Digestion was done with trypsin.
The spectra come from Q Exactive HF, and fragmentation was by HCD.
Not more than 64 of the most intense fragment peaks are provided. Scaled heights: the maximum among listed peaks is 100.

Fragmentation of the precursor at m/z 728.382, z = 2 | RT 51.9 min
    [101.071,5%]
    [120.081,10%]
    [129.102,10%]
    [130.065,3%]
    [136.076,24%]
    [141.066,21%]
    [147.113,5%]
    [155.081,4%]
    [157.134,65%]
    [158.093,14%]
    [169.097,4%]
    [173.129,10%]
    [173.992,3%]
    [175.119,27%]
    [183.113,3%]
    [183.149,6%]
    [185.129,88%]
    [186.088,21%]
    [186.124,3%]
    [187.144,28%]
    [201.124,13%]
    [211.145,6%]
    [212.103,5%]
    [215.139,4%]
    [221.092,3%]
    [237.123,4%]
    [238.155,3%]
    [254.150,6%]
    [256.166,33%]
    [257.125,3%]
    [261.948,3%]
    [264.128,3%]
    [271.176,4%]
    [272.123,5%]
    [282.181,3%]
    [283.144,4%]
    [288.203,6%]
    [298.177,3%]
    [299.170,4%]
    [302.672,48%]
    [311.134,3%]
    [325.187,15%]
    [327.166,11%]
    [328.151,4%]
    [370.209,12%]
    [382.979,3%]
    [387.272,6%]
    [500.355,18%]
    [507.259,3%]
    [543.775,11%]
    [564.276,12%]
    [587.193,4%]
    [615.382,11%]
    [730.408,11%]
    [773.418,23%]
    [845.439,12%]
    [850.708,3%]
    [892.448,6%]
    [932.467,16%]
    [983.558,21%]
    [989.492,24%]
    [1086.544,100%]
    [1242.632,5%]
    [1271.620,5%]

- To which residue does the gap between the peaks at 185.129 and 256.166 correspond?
  The interval measures 71.037 and matches alanine (A), residue mass 71.037.

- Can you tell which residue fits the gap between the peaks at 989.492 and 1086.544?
  Measured gap 97.052 versus residue mass 97.053: a match to proline (P).

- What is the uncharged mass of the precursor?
  With 1.00728 as the proton mass, (m/z − 1.00728) × 2 = 1454.749 Da.

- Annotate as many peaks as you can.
  175.119 -> y1, 288.203 -> y2, 387.272 -> y3, 500.355 -> y4, 615.382 -> y5, 730.408 -> y6, 845.439 -> y7, 932.467 -> y8, 989.492 -> y9, 1086.544 -> y10, 543.775 -> y10^2, 1271.620 -> y12, 185.129 -> b2, 256.166 -> b3, 370.209 -> b4, 158.093 -> y1-NH3, 271.176 -> y2-NH3, 238.155 -> b3-H2O, 507.259 -> b6-NH3, 157.134 -> a2, 155.081 -> internal PG, 186.088 -> internal AN, 212.103 -> internal NP, 299.170 -> internal LAN, 587.193 -> internal PGSDDD

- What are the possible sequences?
  ALANPGSDDDIVLR [strong]

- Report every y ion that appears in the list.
  y1, y2, y3, y4, y5, y6, y7, y8, y9, y10 and y12.

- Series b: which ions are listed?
  b2, b3 and b4.

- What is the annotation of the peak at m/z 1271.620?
  m/z 1271.620 is assigned as y12, that is, the last 12 residues (ANPGSDDDIVLR), charge 1+.

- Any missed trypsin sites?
  There are none.